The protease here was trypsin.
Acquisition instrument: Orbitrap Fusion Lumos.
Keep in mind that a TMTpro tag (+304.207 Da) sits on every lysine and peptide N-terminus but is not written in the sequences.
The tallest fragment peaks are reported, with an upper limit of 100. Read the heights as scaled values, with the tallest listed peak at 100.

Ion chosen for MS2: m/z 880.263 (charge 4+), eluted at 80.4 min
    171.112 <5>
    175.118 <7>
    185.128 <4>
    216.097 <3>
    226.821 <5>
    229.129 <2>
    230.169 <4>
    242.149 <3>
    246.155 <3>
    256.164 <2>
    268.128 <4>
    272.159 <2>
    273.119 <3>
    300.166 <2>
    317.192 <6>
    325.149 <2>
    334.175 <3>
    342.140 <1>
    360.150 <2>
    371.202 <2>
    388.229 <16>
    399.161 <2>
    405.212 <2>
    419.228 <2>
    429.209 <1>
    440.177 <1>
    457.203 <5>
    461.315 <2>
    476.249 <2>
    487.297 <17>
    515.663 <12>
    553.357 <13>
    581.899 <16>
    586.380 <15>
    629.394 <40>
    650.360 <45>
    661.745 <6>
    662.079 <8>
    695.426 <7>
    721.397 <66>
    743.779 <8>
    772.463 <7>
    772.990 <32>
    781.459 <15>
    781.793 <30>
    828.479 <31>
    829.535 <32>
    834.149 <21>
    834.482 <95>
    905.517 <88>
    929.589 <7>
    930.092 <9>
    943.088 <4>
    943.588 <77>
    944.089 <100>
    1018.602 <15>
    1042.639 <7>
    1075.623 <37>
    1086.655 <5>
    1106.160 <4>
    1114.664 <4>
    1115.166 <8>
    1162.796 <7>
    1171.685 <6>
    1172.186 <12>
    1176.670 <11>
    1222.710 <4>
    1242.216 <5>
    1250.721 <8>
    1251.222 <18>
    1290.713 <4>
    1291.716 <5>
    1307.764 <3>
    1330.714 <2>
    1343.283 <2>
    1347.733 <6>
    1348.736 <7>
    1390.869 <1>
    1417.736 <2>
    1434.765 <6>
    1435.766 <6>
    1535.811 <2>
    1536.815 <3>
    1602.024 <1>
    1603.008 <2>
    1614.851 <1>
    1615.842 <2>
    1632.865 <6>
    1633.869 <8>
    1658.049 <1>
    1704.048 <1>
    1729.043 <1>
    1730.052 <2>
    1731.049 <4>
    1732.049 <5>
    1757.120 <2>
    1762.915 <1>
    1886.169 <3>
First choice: RGVLKPGVELVEPTSGNTGIALAYVAAAR
Chance of being right: 0.99
Also possible: nothing close
Molecular formula: C145[13C]14H267N39[15N]4O45 | Calculated mass: 3517.0277 Da | Matched intensity: 89% | Bonds covered: 22 of 28 | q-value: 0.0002 | Neutral mass: 3517.023 Da | Residues the ladder does not order: G2-K5, P6-E9
Peak labels: 171.112 is int GI; 175.118 is y1; 185.128 is int IA; 216.097 is int NT; 229.129 is y2-NH3; 242.149 is int GIA; 246.155 is y2; 256.164 is int ALA; 272.159 is int TGI; 273.119 is int GNT; 300.166 is y3-NH3; 317.192 is y3; 334.175 is int AYV; 360.150 is int TSGN; 371.202 is y4-NH3; 388.229 is y4; 405.212 is int AYVA; 419.228 is int ALAY; 457.203 is int PTSGN; 461.315 is b1; 487.297 is y5; 515.663 is b9+++; 553.357 is b10+++; 581.899 is b5++; 586.380 is b11+++; 629.394 is b12+++; 650.360 is y6; 661.745 is b13+++; 662.079 is b13+++ isotope; 695.426 is b14+++; 721.397 is y7; 772.990 is b9++; 781.459 is b17+++; 781.793 is b17+++ isotope; 829.535 is b10++; 834.149 is b19+++; 834.482 is y8; 905.517 is y9; 943.588 is b12++; 944.089 is b12++ isotope; 1018.602 is y10; 1042.639 is b14++; 1075.623 is y11; 1106.160 is b16-NH3++; 1114.664 is b16++; 1115.166 is b16++ isotope; 1162.796 is b5; 1171.685 is b17++; 1172.186 is b17++ isotope; 1176.670 is y12; 1242.216 is b19-NH3++; 1250.721 is b19++; 1251.222 is b19++ isotope; 1290.713 is y13; 1291.716 is y13 isotope; 1330.714 is y14-NH3; 1347.733 is y14; 1348.736 is y14 isotope; 1417.736 is y15-NH3; 1434.765 is y15; 1435.766 is y15 isotope; 1535.811 is y16; 1536.815 is y16 isotope; 1614.851 is y17-H2O; 1615.842 is y17-NH3; 1632.865 is y17; 1633.869 is y17 isotope; 1658.049 is b10; 1757.120 is b11; 1886.169 is b12